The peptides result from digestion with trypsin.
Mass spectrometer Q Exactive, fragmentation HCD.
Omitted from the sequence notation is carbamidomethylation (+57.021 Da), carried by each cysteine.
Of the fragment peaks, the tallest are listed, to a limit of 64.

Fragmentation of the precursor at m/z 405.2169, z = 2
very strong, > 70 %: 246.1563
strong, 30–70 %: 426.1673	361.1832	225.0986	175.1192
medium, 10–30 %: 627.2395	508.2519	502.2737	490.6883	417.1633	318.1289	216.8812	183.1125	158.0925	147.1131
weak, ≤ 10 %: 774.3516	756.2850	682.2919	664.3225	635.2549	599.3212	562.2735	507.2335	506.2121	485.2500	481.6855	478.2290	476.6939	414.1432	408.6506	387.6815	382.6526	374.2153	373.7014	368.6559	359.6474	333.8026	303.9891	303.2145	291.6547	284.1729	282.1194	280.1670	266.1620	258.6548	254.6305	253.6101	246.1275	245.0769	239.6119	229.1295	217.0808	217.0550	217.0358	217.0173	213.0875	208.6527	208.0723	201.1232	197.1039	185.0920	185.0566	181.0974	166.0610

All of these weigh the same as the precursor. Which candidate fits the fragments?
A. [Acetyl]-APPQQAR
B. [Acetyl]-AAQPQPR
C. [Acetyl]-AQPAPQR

Option: A; peptide: [Acetyl]-APPQQAR.

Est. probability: 0.99
What each peak is:
246.1563 y2
175.1192 y1
502.2737 y4
183.1125 a2
158.0925 y1-NH3
291.6547 y5-NH3^2+
485.2500 y4-NH3
229.1295 y2-NH3
599.3212 y5
374.2153 y3
280.1670 a3